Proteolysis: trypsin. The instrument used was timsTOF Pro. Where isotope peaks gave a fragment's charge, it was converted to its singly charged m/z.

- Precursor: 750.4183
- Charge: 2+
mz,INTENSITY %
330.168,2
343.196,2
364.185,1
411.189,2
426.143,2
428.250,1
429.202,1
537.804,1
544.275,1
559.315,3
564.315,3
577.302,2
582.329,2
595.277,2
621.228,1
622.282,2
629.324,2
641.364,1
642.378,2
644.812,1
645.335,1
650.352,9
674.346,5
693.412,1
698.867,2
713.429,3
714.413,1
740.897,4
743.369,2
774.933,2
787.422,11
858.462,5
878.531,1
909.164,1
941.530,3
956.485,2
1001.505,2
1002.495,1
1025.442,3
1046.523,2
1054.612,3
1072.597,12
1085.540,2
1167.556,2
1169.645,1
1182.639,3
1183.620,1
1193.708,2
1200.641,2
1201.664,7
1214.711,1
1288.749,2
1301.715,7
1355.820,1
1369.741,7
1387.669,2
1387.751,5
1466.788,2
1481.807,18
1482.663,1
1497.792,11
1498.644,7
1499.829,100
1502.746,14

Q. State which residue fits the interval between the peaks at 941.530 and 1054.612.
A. Measured gap 113.082 versus residue mass 113.084: a match to leucine or isoleucine (L/I).

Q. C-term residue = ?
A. K, that is, lysine.

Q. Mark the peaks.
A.
1499.829  parent
1072.597  y9
787.422  y7
650.352  y11++
1369.741  y12-NH3
674.346  y6
858.462  y8
1054.612  b9
1182.639  y10-H2O
941.530  b8
713.429  b6
559.315  y5
642.378  b5
1200.641  y10
1183.620  y10-NH3
1169.645  b10
429.202  y4-NH3
428.250  b4
641.364  y11-H2O++

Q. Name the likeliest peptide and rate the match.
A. LSVQK[hydroxyisobutyryl]ALDLDPSK
Reliability: probable
Not ruled out: none

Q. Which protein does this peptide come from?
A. 3-ketoacyl-CoA thiolase, mitochondrial (Acaa2, Q8BWT1), residues 328 to 340.

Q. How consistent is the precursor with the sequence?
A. The error is -1.5 ppm, given a calculated m/z of 750.4194.